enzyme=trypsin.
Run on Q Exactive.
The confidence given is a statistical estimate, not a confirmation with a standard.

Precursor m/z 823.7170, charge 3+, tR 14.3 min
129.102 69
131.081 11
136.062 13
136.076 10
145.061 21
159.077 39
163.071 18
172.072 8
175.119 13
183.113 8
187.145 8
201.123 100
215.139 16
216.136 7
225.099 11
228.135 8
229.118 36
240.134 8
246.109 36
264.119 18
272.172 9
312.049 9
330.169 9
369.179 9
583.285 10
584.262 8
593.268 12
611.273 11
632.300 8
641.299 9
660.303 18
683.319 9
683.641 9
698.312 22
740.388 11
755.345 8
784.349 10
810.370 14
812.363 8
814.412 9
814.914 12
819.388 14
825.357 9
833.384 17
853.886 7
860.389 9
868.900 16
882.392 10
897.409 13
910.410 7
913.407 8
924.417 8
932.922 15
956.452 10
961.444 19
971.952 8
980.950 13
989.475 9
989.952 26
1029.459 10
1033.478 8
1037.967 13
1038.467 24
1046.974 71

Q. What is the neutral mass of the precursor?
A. Neutral mass = 3 × (m/z − 1.00728) = 2468.129 Da.

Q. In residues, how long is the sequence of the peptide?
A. A total of 25 residues.

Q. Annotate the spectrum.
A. 131.081 [internal TG-CO], 145.061 [y2-H2O], 159.077 [internal TG], 163.071 [y2], 172.072 [internal GN], 187.145 [internal LT-CO], 201.123 [a2], 215.139 [internal LT], 225.099 [internal SH], 228.135 [internal NL], 229.118 [b2], 246.109 [y3-H2O], 264.119 [y3], 330.169 [b3], 369.179 [b4-H2O], 583.285 [a6], 593.268 [b6-H2O], 611.273 [b6], 698.312 [b7], 755.345 [b14^2], 812.363 [b8], 833.384 [b16^2], 860.389 [b17-NH3^2], 868.900 [b17^2], 897.409 [b18^2], 913.407 [b9], 961.444 [b19^2], 980.950 [b20-H2O^2], 989.952 [b20^2], 1033.478 [y21-NH3^2], 1037.967 [b21-H2O^2], 1038.467 [b21-NH3^2], 1046.974 [b21^2]

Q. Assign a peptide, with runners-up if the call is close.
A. DLTGSHSNTSHTDRGVAGQGNLTGS
How sure: almost certain, 99%